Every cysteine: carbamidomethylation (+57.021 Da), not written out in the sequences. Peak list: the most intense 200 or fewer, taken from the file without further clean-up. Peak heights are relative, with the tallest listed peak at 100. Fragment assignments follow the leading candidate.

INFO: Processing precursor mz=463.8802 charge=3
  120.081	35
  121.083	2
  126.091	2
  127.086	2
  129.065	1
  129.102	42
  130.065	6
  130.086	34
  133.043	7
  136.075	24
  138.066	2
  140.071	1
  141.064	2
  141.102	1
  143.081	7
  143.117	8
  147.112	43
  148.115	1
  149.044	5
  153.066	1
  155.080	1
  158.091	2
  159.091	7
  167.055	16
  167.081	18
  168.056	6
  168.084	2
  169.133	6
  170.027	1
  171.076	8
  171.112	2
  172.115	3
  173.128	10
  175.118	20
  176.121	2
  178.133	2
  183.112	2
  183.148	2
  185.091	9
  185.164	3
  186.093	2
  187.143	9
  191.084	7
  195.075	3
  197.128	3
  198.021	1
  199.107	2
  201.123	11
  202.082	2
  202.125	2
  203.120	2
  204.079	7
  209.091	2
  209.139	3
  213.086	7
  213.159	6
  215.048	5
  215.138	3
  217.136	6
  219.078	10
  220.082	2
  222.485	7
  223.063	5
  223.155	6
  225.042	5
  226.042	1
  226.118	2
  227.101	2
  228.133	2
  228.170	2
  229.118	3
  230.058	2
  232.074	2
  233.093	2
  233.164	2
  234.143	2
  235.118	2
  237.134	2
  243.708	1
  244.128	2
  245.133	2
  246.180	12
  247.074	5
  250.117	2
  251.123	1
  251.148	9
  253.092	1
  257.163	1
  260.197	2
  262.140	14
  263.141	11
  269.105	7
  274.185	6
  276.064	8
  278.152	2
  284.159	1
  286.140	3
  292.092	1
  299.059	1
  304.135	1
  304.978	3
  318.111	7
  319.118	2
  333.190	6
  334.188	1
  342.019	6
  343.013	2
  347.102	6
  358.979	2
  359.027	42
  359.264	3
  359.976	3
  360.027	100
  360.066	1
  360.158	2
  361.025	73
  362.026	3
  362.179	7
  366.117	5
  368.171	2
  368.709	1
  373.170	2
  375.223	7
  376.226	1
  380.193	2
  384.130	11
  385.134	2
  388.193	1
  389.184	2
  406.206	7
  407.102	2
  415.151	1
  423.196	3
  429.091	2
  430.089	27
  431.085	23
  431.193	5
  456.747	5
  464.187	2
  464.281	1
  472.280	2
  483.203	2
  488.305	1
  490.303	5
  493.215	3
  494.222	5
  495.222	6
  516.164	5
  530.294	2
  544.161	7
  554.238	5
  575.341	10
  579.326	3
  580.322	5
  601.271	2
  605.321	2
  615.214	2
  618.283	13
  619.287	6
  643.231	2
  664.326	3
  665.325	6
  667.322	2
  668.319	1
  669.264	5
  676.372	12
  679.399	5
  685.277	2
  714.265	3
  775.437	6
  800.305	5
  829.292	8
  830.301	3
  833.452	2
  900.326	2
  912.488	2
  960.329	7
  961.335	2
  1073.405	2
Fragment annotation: 147.112 (y1) | 246.180 (y2) | 359.264 (y3) | 490.303 (y4) | 676.372 (y6) | 775.437 (y7) | 912.488 (y8) | 456.747 (y8^2) | 232.074 (b2) | 347.102 (b3) | 714.265 (b6) | 900.326 (b8) | 129.102 (y1-H2O) | 130.086 (y1-NH3) | 228.170 (y2-H2O) | 204.079 (a2) | 133.043 (imm C(cam)) | 148.115 (y1 13C)
First choice: ACDMHVADMLVK
P(correct): 0.90
Modified residues: only the fixed ones | Elemental formula: C57H96N16O18S3 | Monoisotopic mass: 1388.6251 Da | Precursor mass error: -4.5 ppm | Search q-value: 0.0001 | Stretches of unproven order: A1-C2, A7-D8

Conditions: Origin (species): Mus musculus. Conditions of this sample: material: male germ cells; fraction: fraction 2. Digestion: trypsin. Instrument: Q Exactive HF; fragmentation: HCD.